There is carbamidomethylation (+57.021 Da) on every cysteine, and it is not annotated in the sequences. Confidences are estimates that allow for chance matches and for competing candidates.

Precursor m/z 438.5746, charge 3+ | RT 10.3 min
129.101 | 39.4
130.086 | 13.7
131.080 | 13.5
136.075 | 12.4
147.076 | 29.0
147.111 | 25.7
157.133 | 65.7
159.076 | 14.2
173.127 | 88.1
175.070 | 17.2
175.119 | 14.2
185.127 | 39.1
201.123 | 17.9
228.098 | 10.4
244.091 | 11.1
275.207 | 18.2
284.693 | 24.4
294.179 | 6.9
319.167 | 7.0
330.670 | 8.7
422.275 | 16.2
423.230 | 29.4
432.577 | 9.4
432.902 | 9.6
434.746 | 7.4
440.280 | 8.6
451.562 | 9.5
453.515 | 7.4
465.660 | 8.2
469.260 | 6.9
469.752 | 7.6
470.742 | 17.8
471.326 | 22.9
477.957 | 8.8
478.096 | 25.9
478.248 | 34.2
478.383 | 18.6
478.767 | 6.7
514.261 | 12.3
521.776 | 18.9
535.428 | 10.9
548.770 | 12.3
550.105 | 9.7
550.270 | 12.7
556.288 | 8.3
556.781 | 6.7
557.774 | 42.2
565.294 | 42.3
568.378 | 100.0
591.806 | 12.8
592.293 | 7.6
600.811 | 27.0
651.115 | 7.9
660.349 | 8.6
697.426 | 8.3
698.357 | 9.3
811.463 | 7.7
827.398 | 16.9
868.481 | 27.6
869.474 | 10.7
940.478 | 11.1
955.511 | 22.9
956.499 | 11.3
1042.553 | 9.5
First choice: IASSSGNEPPVKK
Confidence: 99%
PTMs: none
Mass error: +2.5 ppm
Intensity explained: 57%
Backbone bonds with an ion: 11 of 12
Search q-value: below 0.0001
Protein match: Nucleolar protein dao-5 (dao-5, Q9XVS4)
Residues: 62-74
Precursor neutral mass: 1312.702 Da
Fragment ions:
129.101 | 39.4 <y1-H2O>
130.086 | 13.7 <y1-NH3>
131.080 | 13.5 <int(AS-CO)>
136.075 | 12.4 <?>
147.076 | 29.0 <int(SS-CO)>
147.111 | 25.7 <y1>
157.133 | 65.7 <a2>
159.076 | 14.2 <int(AS)>
173.127 | 88.1 <?>
175.070 | 17.2 <int(SS)>
175.119 | 14.2 <?>
185.127 | 39.1 <b2>
201.123 | 17.9 <?>
228.098 | 10.4 <?>
244.091 | 11.1 <int(NE)>
275.207 | 18.2 <y2>
284.693 | 24.4 <y5++>
294.179 | 6.9 <int(PPV)>
319.167 | 7.0 <?>
330.670 | 8.7 <?>
422.275 | 16.2 <int(PPVK)>
423.230 | 29.4 <?>
432.577 | 9.4 <?>
432.902 | 9.6 <p-NH3+++>
434.746 | 7.4 <y8++>
440.280 | 8.6 <?>
451.562 | 9.5 <?>
453.515 | 7.4 <?>
465.660 | 8.2 <?>
469.260 | 6.9 <y9-H2O++>
469.752 | 7.6 <y9-NH3++>
470.742 | 17.8 <?>
471.326 | 22.9 <y4>
477.957 | 8.8 <?>
478.096 | 25.9 <?>
478.248 | 34.2 <?>
478.383 | 18.6 <?>
478.767 | 6.7 <?>
514.261 | 12.3 <?>
521.776 | 18.9 <y10++>
535.428 | 10.9 <?>
548.770 | 12.3 <?>
550.105 | 9.7 <?>
550.270 | 12.7 <?>
556.288 | 8.3 <y11-H2O++>
556.781 | 6.7 <y11-NH3++>
557.774 | 42.2 <?>
565.294 | 42.3 <y11++>
568.378 | 100.0 <y5>
591.806 | 12.8 <y12-H2O++>
592.293 | 7.6 <y12-NH3++>
600.811 | 27.0 <y12++>
651.115 | 7.9 <?>
660.349 | 8.6 <?>
697.426 | 8.3 <y6>
698.357 | 9.3 <?>
811.463 | 7.7 <y7>
827.398 | 16.9 <?>
868.481 | 27.6 <y8>
869.474 | 10.7 <?>
940.478 | 11.1 <?>
955.511 | 22.9 <y9>
956.499 | 11.3 <?>
1042.553 | 9.5 <y10>

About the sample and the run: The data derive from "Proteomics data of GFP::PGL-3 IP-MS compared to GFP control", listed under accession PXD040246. The sample analysed here came from Caenorhabditis elegans. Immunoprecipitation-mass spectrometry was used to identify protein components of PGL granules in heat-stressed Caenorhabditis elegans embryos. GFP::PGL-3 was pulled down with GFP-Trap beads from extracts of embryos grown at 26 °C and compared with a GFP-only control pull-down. Recorded for this sample: material: embryos; treatment: heat stress (26 °C); extract: GFP-Trap immunoprecipitation. enzyme=trypsin. Acquired on Orbitrap Exploris 480 with HCD.